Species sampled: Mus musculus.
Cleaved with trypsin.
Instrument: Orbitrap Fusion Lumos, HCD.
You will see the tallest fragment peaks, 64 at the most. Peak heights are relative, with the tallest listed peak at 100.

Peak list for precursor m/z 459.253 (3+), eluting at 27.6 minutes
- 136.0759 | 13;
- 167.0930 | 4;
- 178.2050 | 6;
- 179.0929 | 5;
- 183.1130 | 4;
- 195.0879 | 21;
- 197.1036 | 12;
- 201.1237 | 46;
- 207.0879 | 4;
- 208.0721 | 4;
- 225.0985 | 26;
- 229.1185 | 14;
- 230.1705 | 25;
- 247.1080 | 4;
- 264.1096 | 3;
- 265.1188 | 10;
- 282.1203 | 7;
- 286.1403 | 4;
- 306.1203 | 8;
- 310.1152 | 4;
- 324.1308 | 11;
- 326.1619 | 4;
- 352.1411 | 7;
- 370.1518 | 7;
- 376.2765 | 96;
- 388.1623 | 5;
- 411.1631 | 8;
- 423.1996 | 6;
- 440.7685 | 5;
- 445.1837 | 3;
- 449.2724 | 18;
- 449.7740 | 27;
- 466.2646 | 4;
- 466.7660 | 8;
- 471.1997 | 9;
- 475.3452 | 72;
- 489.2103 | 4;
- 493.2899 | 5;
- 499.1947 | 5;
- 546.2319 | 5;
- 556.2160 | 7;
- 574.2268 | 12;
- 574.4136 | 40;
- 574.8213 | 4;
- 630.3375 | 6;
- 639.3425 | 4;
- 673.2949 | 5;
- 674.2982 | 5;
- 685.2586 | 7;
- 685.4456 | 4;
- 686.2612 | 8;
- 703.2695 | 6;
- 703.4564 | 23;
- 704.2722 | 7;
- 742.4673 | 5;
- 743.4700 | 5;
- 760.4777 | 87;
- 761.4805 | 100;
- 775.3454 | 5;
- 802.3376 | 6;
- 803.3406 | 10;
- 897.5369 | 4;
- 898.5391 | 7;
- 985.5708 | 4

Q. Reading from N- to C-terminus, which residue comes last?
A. That is lysine (K).

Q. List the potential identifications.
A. VEYSHGEVVK[TMT6plex] (near certain)

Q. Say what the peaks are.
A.
376.28 → y1
760.48 → y5
475.35 → y2
201.12 → a2
574.41 → y3
225.10 → internal SH
230.17 → tag ion
703.46 → y4
195.09 → internal HG
449.27 → y6^2
229.12 → b2
136.08 → imm. Y
197.10 → internal SH-28
324.13 → internal HGE
411.16 → internal SHGE
306.12 → internal HGE-18
370.15 → internal YSH-18
282.12 → internal SHG
802.34 → b7
423.20 → internal HGEV
388.16 → internal YSH
742.47 → y5-18
673.29 → b6
286.14 → internal GEV
167.09 → internal HG-28
897.54 → y6
685.45 → y4-18
207.09 → internal SH-18
264.11 → internal SHG-18
445.18 → internal YSHG

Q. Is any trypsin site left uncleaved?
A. No missed sites.